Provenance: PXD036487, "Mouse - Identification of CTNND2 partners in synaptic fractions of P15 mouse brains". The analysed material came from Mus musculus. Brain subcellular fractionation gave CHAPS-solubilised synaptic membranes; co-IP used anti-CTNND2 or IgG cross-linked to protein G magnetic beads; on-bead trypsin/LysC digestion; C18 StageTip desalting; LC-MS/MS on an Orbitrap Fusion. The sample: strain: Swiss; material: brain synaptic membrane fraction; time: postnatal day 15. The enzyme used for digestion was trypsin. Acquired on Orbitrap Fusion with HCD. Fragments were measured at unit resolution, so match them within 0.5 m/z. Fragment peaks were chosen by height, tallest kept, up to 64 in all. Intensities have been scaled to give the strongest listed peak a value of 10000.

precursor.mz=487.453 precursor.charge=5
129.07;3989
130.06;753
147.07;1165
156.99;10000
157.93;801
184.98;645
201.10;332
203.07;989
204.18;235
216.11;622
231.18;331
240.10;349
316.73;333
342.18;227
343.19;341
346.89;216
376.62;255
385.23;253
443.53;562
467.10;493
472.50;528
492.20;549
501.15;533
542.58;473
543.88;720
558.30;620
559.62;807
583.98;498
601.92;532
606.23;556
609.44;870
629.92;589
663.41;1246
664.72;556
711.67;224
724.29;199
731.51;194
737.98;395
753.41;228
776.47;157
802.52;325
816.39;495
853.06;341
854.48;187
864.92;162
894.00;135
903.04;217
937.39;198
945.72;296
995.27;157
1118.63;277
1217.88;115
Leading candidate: TESKPSVTEKEVSSKEEQSPVK (near certain, 99%)
Molecular formula: C102H173N27O41
Calculated monoisotopic mass: 2432.2282 Da
Share of listed intensity explained: 33%
From protein: Microtubule-associated protein 1B (Map1b, P14873)
Species: Mus musculus
Precursor neutral mass: 2432.229 Da
Marked peaks: y1 +K = 147.07 | y3 +PV = 343.19 | y5 +QS = 558.30 | y7 +EE = 816.39 | y10 +SSK = 1118.63 | y10^2 = 559.62 | y11^2 +V = 609.44 | y13^2 +KE = 737.98 | y15^2 +TE = 853.06 | y18^3 +PSV = 663.41 | b2 +TE = 231.18 | y1-H2O = 129.07 | a2 = 203.07